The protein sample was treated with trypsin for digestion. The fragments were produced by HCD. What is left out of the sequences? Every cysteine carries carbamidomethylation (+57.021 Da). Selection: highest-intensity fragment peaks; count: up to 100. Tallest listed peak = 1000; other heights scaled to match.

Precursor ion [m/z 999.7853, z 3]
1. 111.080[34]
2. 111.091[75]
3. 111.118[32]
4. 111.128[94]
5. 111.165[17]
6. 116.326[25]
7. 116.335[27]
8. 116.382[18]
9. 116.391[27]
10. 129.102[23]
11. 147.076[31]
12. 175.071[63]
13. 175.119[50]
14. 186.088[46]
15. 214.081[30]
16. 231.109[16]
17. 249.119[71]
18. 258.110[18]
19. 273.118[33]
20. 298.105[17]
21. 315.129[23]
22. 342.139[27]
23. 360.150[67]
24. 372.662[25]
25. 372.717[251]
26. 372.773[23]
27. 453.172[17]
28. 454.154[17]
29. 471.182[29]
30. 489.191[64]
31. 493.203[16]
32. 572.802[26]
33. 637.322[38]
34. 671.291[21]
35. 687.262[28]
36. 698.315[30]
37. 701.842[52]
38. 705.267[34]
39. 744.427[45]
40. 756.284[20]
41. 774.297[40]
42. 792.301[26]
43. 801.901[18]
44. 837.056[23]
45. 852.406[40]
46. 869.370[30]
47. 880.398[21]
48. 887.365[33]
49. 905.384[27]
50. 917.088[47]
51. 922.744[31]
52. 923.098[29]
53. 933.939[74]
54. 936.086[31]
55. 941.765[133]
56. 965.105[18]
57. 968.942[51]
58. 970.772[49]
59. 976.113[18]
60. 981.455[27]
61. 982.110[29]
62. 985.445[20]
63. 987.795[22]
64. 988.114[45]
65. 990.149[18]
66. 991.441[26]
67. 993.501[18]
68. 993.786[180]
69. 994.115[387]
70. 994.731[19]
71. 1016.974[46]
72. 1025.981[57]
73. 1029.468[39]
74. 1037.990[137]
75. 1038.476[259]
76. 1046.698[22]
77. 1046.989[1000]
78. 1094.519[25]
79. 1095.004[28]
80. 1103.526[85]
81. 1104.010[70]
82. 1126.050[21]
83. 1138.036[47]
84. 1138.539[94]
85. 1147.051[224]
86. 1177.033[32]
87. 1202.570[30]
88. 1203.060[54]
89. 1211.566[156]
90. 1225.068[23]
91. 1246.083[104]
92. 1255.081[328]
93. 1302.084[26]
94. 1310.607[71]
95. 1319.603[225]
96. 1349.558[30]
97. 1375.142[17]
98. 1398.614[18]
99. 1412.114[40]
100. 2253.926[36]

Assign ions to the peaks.
147.076: a2, 175.071: b2, 175.119: y1, 186.088: GQ internal, 214.081: b3-H2O, 258.110: QE internal, 273.118: SGQ internal, 315.129: GQE internal, 342.139: b4-H2O, 360.150: b4, 372.717: y5 2+, 471.182: b5-H2O, 489.191: b5, 572.802: y8 2+, 637.322: y9 2+, 687.262: b7-H2O, 701.842: y10 2+, 705.267: b7, 744.427: y5, 774.297: b8-H2O, 792.301: b8, 852.406: y13 2+, 887.365: b9-H2O, 905.384: b9, 933.939: y14 2+, 941.765: y23 3+, 970.772: y24 3+, 993.786: precursor-H2O 3+, 994.115: precursor-NH3 3+, 1037.990: y16-H2O 2+, 1038.476: y16-NH3 2+, 1046.989: y16 2+, 1094.519: y17-H2O 2+, 1103.526: y17 2+, 1138.036: y18-H2O 2+, 1138.539: y18-NH3 2+, 1147.051: y18 2+, 1202.570: y19-H2O 2+, 1203.060: y19-NH3 2+, 1211.566: y19 2+, 1246.083: y20-H2O 2+, 1255.081: y20 2+, 1310.607: y21-H2O 2+, 1319.603: y21 2+, 1412.114: b24 2+, 2253.926: b20

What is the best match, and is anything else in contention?
SSGQESESIPEYTAEEEREDNRLWR
Match confidence: very strong